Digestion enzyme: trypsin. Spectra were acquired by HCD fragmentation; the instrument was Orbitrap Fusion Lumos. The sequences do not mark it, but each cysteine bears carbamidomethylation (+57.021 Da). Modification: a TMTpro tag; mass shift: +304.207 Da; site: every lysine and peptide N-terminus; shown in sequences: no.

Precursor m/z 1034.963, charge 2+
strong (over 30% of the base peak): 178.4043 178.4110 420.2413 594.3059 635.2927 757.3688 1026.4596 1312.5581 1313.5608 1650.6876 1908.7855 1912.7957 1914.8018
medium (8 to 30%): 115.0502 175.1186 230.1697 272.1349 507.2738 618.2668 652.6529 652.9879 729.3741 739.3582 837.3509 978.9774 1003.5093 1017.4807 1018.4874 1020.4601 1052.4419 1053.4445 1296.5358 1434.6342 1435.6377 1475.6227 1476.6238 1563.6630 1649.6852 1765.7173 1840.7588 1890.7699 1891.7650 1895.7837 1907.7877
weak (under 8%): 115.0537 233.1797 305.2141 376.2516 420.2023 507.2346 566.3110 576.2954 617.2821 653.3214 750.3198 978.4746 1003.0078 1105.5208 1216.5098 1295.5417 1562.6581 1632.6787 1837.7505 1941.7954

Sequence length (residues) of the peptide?
15 residues in total.

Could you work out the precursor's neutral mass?
The value is 2067.911 Da, the product of (m/z − 1.00728) and 2.

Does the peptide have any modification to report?
No, nothing to report.

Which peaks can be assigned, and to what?
175.12 → y1 +R
420.20 → y3 +MN
507.23 → y4 +S
635.29 → y5 +Q
750.32 → y6 +D
837.35 → y7 +S
1052.44 → y9 +SQ
1312.56 → y11 +PY
1475.62 → y12 +Y
1562.66 → y13 +S
1649.69 → y14 +S
420.24 → b1 +D
507.27 → b2 +S
594.31 → b3 +S
757.37 → b4 +Y
1017.48 → b6 +PY
1434.63 → b10
272.13 → y2-NH3
617.28 → y5-H2O
618.27 → y5-NH3
1295.54 → y11-NH3
576.30 → b3-H2O
739.36 → b4-H2O
566.31 → a3
729.37 → a4
1026.46 → prec-NH3^2+
305.21 → tag ion
1018.49 → b6 iso1
1053.44 → y9 iso1
1296.54 → y11-NH3 iso1
1435.64 → b10 iso1

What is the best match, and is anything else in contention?
DSSYPYSQSDQSMNR (0.99)

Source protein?
BAG family molecular chaperone regulator 4 (BAG4, O95429), residues 297 to 311.

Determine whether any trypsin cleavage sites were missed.
There are none.

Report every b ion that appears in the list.
b1, b2, b3, b4, b6 and b10.

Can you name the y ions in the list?
y1, y3, y4, y5, y6, y7, y9, y11, y12, y13 and y14.